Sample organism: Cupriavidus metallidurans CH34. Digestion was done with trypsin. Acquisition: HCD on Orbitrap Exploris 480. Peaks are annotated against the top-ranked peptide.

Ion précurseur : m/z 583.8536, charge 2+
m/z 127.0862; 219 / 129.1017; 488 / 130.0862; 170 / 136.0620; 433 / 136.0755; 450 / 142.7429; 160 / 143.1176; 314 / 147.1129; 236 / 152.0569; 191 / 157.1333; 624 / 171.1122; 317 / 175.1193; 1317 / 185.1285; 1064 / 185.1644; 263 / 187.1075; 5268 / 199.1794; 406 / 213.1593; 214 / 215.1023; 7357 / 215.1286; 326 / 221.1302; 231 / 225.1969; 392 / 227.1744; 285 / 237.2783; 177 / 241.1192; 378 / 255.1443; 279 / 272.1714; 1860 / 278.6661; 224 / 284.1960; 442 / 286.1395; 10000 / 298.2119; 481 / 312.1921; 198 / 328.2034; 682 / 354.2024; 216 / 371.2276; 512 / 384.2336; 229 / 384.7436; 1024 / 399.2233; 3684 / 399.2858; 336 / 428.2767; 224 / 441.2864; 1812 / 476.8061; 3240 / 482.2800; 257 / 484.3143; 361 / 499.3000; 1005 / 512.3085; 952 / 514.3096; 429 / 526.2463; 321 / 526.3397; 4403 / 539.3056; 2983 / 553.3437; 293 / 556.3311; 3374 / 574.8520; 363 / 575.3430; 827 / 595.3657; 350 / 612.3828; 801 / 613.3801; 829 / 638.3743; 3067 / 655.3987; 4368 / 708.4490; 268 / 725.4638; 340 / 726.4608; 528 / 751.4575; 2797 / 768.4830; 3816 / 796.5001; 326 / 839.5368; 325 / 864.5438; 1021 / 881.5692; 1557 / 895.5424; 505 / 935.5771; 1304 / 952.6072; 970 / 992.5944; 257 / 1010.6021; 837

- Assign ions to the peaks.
  175.1193 is y(1)+; 272.1714 is y(2)+; 428.2767 is y(3)+; 556.3311 is y(5)+; 278.6661 is y(5)++; 655.3987 is y(6)+; 328.2034 is y(6)++; 768.4830 is y(7)+; 384.7436 is y(7)++; 881.5692 is y(8)+; 441.2864 is y(8)++; 952.6072 is y(9)+; 476.8061 is y(9)++; 526.3397 is y(10)++; 215.1023 is b(2)+; 286.1395 is b(3)+; 399.2233 is b(4)+; 512.3085 is b(5)+; 895.5424 is b(9)+; 992.5944 is b(10)+; 255.1443 is y(2)-NH3+; 482.2800 is y(4)-NH3+; 539.3056 is y(5)-NH3+; 638.3743 is y(6)-NH3+; 751.4575 is y(7)-NH3+; 864.5438 is y(8)-NH3+; 935.5771 is y(9)-NH3+; 187.1075 is a(2)+; 371.2276 is a(4)+; 484.3143 is a(5)+; 574.8520 is precursor-H2O++; 575.3430 is precursor-NH3++; 143.1176 is int(VA-CO); 157.1333 is int(AL-CO); 171.1122 is int(VA); 185.1285 is int(AL); 185.1644 is int(LV-CO); 199.1794 is int(LL-CO); 213.1593 is int(LV); 227.1744 is int(LL); 284.1960 is int(VAL); 298.2119 is int(ALL); 384.2336 is int(VGAR)

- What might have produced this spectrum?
  DVALLVGARPR
Confidence: secure, 99%
Close rivals: none

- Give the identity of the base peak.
  m/z 286.1395 is assigned as b(3)+, that is, the first 3 residues (DVA), charge 1+.

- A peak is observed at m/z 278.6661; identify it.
  The peak at m/z 278.6661 belongs to y(5)++, i.e. the last 5 residues (GARPR), charge 2+.